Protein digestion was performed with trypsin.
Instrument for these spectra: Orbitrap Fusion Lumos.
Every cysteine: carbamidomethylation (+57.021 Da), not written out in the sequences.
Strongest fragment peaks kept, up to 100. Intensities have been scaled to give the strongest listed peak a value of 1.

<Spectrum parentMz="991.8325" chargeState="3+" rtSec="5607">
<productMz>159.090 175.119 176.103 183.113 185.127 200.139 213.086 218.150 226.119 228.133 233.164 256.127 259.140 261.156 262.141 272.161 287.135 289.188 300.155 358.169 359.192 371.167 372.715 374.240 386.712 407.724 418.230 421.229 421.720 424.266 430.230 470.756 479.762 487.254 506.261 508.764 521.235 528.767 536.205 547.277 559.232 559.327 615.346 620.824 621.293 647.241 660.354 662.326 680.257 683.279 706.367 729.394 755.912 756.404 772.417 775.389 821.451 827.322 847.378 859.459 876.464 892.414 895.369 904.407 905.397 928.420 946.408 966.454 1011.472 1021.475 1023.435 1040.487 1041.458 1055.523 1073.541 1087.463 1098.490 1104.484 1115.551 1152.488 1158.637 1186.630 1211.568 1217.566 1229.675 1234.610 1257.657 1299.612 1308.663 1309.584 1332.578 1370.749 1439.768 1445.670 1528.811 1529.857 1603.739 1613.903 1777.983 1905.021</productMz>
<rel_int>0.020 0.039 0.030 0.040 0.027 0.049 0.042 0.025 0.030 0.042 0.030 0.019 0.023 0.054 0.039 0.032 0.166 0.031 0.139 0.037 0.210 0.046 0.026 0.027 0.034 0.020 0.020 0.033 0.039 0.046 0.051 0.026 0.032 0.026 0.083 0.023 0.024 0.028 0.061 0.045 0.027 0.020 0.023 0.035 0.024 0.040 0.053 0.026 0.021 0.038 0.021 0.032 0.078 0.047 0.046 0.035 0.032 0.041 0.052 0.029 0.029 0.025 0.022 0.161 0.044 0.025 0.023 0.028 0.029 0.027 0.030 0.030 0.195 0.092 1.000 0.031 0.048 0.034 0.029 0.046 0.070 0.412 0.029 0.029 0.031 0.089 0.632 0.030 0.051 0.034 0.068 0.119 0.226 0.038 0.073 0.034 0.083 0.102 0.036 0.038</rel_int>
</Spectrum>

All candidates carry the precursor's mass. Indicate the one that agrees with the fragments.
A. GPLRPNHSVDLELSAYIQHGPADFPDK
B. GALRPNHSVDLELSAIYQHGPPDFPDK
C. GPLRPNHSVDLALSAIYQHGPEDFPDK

C, peptide GPLRPNHSVDLALSAIYQHGPEDFPDK.

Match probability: 99%
Fragment matches:
| m/z | ion |
|---|---|
| 1073.541 | b10 |
| 1257.657 | b12 |
| 1186.630 | b11 |
| 1439.768 | b14-H2O |
| 359.192 | y3 |
| 1041.458 | y9 |
| 904.407 | y8 |
| 300.155 | DLA internal |
| 1370.749 | b13 |
| 1055.523 | b10-H2O |
| 1234.610 | b23++ |
| 506.261 | y4 |
| 1603.739 | y14 |
| 755.912 | b15-H2O++ |
| 1528.811 | b15 |
| 1158.637 | a11 |
| 1332.578 | y11 |
| 847.378 | y7 |
| 430.230 | b8++ |
| 756.404 | b15-NH3++ |
| 1152.488 | y10-NH3 |
| 424.266 | b4 |
| 772.417 | b7 |
| 213.086 | PD internal |
| 421.720 | b8-NH3++ |
| 262.141 | y2 |
| 1445.670 | y12 |
| 620.824 | b12-NH3++ |
| 386.712 | b7++ |
| 421.229 | b8-H2O++ |
| 272.161 | ALS internal |
| 821.451 | b16++ |
| 729.394 | b14++ |
| 479.762 | b9++ |
| 1229.675 | a12 |
| 1023.435 | y9-H2O |
| 859.459 | b8 |
| 528.767 | b10-NH3++ |
| 185.127 | LA internal |
| 470.756 | b9-H2O++ |
| 621.293 | y5 |
| 521.235 | y9++ |